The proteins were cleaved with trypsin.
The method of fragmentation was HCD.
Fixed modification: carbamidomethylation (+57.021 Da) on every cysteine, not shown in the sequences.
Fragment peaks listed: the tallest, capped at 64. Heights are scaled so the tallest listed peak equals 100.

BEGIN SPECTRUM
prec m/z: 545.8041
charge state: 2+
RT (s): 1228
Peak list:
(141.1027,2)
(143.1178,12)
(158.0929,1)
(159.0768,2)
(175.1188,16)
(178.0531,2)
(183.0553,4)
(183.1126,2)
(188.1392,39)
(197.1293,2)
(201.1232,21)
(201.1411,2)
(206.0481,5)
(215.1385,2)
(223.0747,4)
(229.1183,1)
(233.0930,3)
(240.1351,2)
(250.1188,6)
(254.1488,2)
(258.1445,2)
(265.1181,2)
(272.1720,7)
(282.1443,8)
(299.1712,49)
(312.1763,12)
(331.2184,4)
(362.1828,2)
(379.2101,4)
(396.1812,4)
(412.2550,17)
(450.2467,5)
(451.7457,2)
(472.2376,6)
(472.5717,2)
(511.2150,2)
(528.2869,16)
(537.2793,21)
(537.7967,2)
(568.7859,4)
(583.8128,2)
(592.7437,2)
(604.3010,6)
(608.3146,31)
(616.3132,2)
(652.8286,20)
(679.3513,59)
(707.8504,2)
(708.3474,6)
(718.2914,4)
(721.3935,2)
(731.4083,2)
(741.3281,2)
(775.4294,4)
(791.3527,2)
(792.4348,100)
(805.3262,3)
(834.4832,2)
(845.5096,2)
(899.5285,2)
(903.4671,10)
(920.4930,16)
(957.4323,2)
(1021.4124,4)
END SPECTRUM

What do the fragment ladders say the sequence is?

The 2+ precursor ion, m/z 545.8041, has neutral mass 1089.594 Da.

y series, C-terminal end first, starting from the mass of water plus a proton (19.018):
y1 175.1188: +156.1010 = R
y3 379.2101: +204.0913 = a gap that could be F + G
y4 450.2467: +71.0366 = A
y5 537.2793: +87.0326 = S
y6 608.3146: +71.0353 = A
y7 679.3513: +71.0367 = A
y8 792.4348: +113.0835 = L/I
y9 920.4930: +128.0582 = Q
Delta mass, final y ion to intact peptide (MH+): 170.11 = a gap that could be A + V, or G + L/I

For the b series, read from the N-terminus and start from a proton (1.007):
b? 299.1712: +298.1639 = unidentified residues
b? 412.2550: +113.0838 = L/I

So far the sequence reads [170.11 Da]QLAASA[204.0913 Da]R, with masses in place of the unread parts. Mass does not tell L from I, so L stands for either.

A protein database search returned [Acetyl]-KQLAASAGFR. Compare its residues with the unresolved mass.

170.11 Da is [Acetyl]-K, whose residues add up to 170.106.
204.0913 Da is GF, whose residues add up to 204.090.
Total: 1089.593 Da calculated, 1089.594 Da from the precursor.

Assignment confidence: 95%
Other contenders: K[Acetyl]QLAASAGFR [5%]
Peaks accounted for for the first candidate: 143.1178 (a1), 158.0929 (y1-NH3), 159.0768 (internal-AS), 175.1188 (y1), 282.1443 (b2-NH3), 299.1712 (b2), 312.1763 (b6-H2O²⁺), 362.1828 (y3-NH3), 379.2101 (y3), 412.2550 (b3), 450.2467 (y4), 451.7457 (y9-H2O²⁺), 537.2793 (y5), 608.3146 (y6), 679.3513 (y7), 792.4348 (y8), 903.4671 (y9-NH3), 920.4930 (y9)